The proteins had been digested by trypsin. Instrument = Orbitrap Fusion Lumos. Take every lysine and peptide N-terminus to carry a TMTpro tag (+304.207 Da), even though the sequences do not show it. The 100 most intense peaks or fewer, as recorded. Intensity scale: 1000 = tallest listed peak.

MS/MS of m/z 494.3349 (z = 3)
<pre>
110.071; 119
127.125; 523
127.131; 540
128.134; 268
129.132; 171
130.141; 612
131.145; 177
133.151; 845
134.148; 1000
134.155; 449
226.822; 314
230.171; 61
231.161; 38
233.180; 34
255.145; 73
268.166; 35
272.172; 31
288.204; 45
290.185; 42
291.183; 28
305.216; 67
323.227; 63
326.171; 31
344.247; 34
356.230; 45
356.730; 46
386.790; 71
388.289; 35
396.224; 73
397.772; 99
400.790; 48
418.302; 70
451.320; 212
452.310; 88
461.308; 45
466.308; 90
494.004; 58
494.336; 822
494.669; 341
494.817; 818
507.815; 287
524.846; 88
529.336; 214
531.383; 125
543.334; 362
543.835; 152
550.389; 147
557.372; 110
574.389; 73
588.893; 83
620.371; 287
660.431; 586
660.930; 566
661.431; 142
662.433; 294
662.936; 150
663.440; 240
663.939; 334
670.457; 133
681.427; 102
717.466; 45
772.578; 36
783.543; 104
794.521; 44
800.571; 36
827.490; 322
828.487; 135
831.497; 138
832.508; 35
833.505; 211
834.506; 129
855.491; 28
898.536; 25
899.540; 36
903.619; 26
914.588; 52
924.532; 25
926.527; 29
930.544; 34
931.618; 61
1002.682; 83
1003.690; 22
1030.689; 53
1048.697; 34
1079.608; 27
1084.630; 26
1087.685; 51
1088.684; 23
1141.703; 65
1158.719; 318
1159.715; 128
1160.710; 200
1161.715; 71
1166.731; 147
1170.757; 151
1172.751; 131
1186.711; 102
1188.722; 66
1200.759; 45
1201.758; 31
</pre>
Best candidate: RILLMVK
Assignment confidence: near certain
Modifications: only the fixed ones; Formula: C56[13C]14H127N13[15N]4O14S; Error: +0.6 ppm; Observed mass: 1479.983 Da; Stretches of unproven order: none
Assignments: 127.125: reporter ion, 127.131: reporter ion, 128.134: reporter ion, 129.132: reporter ion, 130.141: reporter ion, 131.145: reporter ion, 133.151: reporter ion, 134.148: reporter ion, 134.155: reporter ion, 231.161: b1^2, 305.216: intact tag, 344.247: b3^2, 400.790: b4^2, 451.320: y1, 461.308: b1, 466.308: b5^2, 494.336: prec^3, 494.669: prec^3 iso1, 550.389: y2, 557.372: b2-NH3, 574.389: b2, 670.457: b3-NH3, 681.427: y3, 772.578: a4, 783.543: b4-NH3, 794.521: y4, 800.571: b4, 903.619: a5, 914.588: b5-NH3, 931.618: b5, 1002.682: a6, 1003.690: a6 iso1, 1030.689: b6